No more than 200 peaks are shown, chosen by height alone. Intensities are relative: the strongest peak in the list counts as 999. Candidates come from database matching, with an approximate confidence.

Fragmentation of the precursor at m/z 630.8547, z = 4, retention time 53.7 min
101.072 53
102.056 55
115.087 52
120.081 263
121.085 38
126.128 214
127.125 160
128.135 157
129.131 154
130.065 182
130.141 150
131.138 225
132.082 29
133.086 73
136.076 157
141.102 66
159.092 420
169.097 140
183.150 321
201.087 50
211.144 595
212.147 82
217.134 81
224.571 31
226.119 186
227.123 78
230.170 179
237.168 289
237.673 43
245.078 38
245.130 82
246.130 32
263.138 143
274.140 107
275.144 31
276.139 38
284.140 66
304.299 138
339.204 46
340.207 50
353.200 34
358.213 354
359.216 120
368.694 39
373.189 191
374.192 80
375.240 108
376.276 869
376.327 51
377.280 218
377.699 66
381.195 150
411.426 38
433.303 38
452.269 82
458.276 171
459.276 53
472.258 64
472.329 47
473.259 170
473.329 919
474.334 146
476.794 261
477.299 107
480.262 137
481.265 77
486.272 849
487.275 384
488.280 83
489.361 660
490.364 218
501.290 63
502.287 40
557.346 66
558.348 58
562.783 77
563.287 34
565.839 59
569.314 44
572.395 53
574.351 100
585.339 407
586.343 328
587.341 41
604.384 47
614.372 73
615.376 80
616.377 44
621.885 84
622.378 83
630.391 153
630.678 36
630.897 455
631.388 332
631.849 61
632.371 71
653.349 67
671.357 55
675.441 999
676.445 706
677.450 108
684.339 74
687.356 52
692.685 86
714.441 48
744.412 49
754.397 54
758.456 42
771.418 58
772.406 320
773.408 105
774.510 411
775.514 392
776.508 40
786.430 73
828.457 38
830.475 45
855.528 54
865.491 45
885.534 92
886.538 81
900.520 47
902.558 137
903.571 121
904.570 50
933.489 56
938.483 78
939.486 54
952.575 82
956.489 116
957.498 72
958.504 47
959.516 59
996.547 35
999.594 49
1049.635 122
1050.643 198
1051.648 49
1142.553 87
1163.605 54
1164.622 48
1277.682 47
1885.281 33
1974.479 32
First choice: [TMT6plex]-NEPTTPSWLAEIPPWVPK[TMT6plex]
Confidence in the match: 0.99
Monoisotopic mass: 2519.3830 Da | Precursor error: +2.7 ppm | Explained intensity: 31% | Observed mass: 2519.390 Da | Stretches of unproven order: N1-E2, P3-T4, P6-S7, W8-I12, P14-W15
Peak annotations:
imm(E): 102.056
tag reporter: 126.128
tag reporter: 127.125
tag reporter: 128.135
tag reporter: 129.131
tag reporter: 130.141
tag reporter: 131.138
imm(W): 159.092
cleaved tag: 230.170
y2²⁺: 237.168
y2²⁺ isotope: 237.673
y1: 376.276
y1 isotope: 377.280
int(PPW): 381.195
b2: 473.259
y2: 473.329
y2 isotope: 474.334
y6²⁺: 476.794
y6²⁺ isotope: 477.299
int(PPWV): 480.262
int(PPWV) isotope: 481.265
y3: 572.395
b4-H2O: 653.349
b4: 671.357
int(PSWLAE): 684.339
a5: 744.412
b5-H2O: 754.397
b5: 772.406
b5 isotope: 773.408
y5: 855.528
b7-H2O: 938.483
b7-H2O isotope: 939.486
y6: 952.575
b7: 956.489
b7 isotope: 957.498
b7 2nd isotope: 958.504

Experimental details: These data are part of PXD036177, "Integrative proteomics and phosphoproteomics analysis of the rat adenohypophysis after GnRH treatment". Sample origin: Rattus norvegicus. Experimental condition: material: adenohypophysis; multiplexed conditions: negative control and GnRH (gonadorelin) treated. Digestion of the proteins employed trypsin. The peptide ions were fragmented by HCD; the mass spectrometer was Q Exactive HF.